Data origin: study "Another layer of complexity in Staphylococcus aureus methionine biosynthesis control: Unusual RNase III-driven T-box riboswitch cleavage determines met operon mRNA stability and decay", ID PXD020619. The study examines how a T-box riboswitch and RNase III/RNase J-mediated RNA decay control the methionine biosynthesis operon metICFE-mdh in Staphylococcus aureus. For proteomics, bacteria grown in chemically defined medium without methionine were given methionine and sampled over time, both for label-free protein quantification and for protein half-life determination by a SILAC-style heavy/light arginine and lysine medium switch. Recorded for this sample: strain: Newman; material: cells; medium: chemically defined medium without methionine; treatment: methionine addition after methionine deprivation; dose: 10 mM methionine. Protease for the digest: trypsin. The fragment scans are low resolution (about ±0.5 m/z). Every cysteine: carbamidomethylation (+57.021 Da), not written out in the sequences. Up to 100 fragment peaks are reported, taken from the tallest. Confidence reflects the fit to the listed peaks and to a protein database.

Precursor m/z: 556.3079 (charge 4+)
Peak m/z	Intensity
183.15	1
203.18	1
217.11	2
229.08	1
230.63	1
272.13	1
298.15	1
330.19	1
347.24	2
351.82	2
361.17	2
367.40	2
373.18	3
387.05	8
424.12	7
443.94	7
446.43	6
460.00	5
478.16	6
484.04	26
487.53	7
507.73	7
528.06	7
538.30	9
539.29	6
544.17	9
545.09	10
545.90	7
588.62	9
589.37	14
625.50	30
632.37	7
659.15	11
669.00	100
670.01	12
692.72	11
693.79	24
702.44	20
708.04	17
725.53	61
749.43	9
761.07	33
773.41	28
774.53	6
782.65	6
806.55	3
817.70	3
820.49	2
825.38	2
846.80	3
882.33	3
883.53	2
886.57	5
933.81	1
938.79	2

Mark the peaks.
806.55 is y_7, 625.50 is y_11 2+, 669.00 is y_12 2+ +S, 446.43 is y_12 3+, 725.53 is y_13 2+ +I, 484.04 is y_13 3+, 761.07 is y_14 2+ +A, 817.70 is y_15 2+ +I, 373.18 is b_3 +KML, 589.37 is b_5 +SE, 702.44 is b_6 +I, 773.41 is b_7 +A, 886.57 is b_8 +I, 487.53 is b_9 2+ +S, 545.09 is b_10 2+ +D, 782.65 is b_14 2+, 659.15 is b_18 3+ or y_6, 774.53 is b_7 13C

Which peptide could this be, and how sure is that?
KMLSEIAISDEKAFAQLVTK
Confidence: high, 99%

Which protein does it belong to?
Large ribosomal subunit protein bL20 (rplT, A6QHL2), residues 93 to 112.

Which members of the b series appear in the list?
b3, b5, b6, b7, b8, b9, b10 and b14.

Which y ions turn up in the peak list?
y7, y11, y12, y13, y14 and y15.

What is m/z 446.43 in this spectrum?
Peak at m/z 446.43, assigned y_12 3+: the last 12 residues (SDEKAFAQLVTK), charge 3+.